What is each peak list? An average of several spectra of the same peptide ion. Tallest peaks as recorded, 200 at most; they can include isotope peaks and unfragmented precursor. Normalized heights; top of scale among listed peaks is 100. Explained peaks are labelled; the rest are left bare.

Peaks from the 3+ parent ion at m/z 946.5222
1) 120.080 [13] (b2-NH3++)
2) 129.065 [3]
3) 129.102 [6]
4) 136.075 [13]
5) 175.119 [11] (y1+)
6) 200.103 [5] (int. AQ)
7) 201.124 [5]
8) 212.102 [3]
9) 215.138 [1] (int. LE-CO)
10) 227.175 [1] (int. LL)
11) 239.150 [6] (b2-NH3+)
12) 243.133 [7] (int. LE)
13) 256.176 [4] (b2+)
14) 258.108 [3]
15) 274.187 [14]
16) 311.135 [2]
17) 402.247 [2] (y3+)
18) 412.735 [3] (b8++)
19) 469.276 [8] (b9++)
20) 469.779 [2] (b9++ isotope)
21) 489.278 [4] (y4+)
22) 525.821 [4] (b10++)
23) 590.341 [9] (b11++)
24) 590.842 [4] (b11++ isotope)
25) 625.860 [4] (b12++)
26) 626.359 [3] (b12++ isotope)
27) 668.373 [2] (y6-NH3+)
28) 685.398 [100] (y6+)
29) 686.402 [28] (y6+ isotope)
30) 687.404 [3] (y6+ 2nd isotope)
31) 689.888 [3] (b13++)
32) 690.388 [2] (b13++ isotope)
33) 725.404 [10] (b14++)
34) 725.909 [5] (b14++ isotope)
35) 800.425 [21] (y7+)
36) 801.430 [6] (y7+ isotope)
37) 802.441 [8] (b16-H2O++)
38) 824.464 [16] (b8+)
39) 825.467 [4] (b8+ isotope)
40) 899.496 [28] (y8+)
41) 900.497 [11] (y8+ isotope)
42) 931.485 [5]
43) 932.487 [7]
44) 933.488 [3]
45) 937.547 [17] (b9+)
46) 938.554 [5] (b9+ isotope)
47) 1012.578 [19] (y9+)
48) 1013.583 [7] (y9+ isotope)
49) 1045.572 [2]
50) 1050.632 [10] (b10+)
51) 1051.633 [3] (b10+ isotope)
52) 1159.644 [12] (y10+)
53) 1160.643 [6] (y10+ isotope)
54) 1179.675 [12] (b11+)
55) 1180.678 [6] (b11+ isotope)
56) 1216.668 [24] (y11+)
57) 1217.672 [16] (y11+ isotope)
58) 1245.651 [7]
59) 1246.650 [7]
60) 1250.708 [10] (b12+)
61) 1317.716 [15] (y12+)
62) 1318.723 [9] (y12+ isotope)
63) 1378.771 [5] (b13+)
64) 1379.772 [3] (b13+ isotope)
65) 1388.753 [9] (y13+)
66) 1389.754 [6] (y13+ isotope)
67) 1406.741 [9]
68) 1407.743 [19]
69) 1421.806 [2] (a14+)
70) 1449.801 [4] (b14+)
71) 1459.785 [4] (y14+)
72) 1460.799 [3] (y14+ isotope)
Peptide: VRPGTALELLEAQAATGFIVDPVSNLR
How sure: 0.99
Protein match: Desmoplakin (DSP, P15924); Location: 2283-2309; Organism: Homo sapiens; Order not shown by the fragments: V1-R2, P3-E8, P22-V23, N25-L26

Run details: Species of origin: Homo sapiens. Precursor fragmentation: HCD.